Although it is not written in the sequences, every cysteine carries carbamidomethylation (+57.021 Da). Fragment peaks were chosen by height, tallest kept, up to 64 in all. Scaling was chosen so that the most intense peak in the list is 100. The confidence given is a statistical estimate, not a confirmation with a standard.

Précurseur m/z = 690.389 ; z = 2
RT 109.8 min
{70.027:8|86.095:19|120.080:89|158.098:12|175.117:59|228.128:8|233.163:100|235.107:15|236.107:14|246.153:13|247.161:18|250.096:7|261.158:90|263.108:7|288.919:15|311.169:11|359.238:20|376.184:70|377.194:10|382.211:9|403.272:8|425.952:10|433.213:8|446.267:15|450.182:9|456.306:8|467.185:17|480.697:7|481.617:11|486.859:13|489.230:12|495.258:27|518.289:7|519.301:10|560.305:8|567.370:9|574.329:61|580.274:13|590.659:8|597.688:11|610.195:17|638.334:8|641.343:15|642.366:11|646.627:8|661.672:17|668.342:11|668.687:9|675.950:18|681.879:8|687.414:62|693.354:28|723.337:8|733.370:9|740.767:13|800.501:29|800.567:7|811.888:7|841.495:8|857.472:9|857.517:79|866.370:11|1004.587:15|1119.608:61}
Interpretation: FLDFGLLQSLAR, probability 0.99
Modifications: none
Chemical formula: C65H102N16O17
Calculated monoisotopic mass: 1378.7609 Da
Bond coverage: 10 of 11
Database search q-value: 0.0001
Protein's organism: Haloferax mediterranei
Marked peaks:
ion	m/z
immonium L/I	86.095
immonium F	120.080
y1	175.117
a2	233.163
y2	246.153
b2	261.158
y3	359.238
b3	376.184
y4	446.267
y10++	560.305
y5	574.329
b5	580.274
parent-NH3++	681.879
y6	687.414
b6	693.354
y7	800.501
y8	857.517
y9	1004.587
y10	1119.608

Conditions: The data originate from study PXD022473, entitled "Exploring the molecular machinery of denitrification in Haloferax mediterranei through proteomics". The sample under study is from Haloferax mediterranei ATCC 33500. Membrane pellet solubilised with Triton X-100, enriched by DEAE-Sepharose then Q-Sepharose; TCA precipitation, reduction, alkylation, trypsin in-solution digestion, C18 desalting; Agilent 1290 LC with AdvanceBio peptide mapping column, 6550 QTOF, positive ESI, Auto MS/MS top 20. Protease for the digest: trypsin. The spectra were recorded with CID fragmentation.